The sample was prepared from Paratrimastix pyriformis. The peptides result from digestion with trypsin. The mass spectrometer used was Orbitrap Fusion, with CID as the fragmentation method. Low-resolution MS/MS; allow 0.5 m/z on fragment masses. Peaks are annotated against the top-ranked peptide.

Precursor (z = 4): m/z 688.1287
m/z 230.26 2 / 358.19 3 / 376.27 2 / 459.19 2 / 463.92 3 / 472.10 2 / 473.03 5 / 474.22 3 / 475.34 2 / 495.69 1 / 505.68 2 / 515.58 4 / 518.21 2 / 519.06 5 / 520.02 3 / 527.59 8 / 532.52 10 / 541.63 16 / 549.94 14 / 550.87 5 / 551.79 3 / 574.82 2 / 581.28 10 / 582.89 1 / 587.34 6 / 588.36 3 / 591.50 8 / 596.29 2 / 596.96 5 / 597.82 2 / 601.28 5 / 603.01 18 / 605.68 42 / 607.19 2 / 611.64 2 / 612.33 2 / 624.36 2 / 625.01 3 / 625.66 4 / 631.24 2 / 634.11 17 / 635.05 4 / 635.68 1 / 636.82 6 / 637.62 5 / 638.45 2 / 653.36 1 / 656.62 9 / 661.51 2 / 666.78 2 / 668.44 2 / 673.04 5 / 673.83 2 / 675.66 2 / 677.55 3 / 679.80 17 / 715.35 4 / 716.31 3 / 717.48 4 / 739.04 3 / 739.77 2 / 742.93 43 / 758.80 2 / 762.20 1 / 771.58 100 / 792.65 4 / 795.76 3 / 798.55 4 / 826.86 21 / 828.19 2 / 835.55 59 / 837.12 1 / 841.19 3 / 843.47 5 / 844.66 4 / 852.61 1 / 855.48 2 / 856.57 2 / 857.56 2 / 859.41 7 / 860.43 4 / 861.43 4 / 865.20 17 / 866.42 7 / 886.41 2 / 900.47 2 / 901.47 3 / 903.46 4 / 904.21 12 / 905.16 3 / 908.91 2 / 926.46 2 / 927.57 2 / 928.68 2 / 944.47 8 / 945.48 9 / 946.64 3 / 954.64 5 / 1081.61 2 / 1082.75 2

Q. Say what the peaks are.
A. y3+ +PQK(tmt) 601.28 | y8++ 581.28 | y11++ +PIL 742.93 | y14++ +HQG 903.46 | y14+++ 603.01 | b3+ +(tmt)-QTQ 587.34 | b4+ +Q 715.35 | b5+ +Q 843.47 | b6+ +T 944.47 | b7+ +H 1081.61 | b7++ 541.63 | b8++ +Q 605.68 | b9++ +G 634.11 | b11++ +PI 739.04 | b6-H2O+ 926.46 | b7-H2O++ 532.52 | y15-NH3++ or y15-H2O++ 945.48 | b3+ iso1 588.36

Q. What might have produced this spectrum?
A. (tmt)-QTQQQTHQGPILMSGQRPQK(tmt)
Assignment confidence: almost certain, 99%
Also possible: none in contention

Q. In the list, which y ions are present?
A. y3, y8, y11 and y14.